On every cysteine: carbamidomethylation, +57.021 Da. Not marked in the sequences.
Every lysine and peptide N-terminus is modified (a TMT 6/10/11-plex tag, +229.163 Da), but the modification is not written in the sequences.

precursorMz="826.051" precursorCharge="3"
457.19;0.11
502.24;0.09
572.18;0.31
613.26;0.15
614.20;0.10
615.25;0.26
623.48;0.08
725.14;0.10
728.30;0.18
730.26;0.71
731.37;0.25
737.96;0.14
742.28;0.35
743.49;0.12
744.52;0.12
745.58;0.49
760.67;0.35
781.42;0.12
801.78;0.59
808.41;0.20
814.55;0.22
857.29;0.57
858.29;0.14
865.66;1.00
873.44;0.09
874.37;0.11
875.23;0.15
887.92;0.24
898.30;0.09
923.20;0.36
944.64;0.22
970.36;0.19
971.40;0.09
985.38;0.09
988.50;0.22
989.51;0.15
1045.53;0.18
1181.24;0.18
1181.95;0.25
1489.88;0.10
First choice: RLDEEEEDNEGGEWERVR
Confidence: 90%
Mods: only the fixed ones; Elemental formula: C99[13C]4H159N30[15N]O40; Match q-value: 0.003; Protein match: Eukaryotic translation initiation factor 3 subunit C (EIF3C, Q99613); Residues: 288-305; Observed mass: 2475.131 Da
Identified fragments:
mz,ion
623.48,b8++
728.30,y5-NH3
745.58,y5
801.78,b12++
857.29,b13-H2O++ or y6-NH3
874.37,y6
988.50,y8

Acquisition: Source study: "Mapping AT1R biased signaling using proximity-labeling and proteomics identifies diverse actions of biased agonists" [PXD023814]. Sampled organism(s): Homo sapiens. Recorded for this sample: material: cells (streptavidin-enriched proximity-labeled proteins); genotype: doxycycline-inducible AT1R-APEX overexpression; extract: biotin-streptavidin enrichment; method: TMT multiplexed labeling, Orbitrap. Proteolysis: trypsin. Fragmentation technique: CID. The fragment scans are low resolution (about ±0.5 m/z).